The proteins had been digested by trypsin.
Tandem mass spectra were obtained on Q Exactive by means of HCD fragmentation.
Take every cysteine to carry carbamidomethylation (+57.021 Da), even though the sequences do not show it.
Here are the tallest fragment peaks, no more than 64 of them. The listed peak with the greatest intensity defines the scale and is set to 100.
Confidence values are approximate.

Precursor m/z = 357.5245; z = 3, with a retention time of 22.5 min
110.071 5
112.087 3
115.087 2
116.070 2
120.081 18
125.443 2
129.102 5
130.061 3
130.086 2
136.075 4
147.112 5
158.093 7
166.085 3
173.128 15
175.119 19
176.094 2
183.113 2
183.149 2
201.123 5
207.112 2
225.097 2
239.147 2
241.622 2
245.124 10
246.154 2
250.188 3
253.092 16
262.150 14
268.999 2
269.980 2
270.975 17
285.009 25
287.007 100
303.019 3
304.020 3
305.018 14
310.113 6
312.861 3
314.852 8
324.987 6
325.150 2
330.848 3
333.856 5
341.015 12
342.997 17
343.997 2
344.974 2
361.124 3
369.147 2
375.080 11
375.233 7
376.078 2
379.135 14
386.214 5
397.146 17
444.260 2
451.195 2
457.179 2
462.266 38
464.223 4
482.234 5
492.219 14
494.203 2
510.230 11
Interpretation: DHGSLVSLSR (0.99)
Monoisotopic mass: 1069.5516 Da | Intensity explained: 36% | Cleavages seen: 8 of 9 | Precursor neutral mass: 1069.552 Da | Order taken from the database: D1-H2
Labelled peaks:
y1 175.119
y2 262.150
y3 375.233
y4 462.266
b2 253.092
b3 310.113
b4 397.146
b5 510.230
y1-NH3 158.093
y2-NH3 245.124
y4-H2O 444.260
b4-H2O 379.135
b5-H2O 492.219
a2 225.097
a5 482.234
imm(H) 110.071
imm(R-NH3) 112.087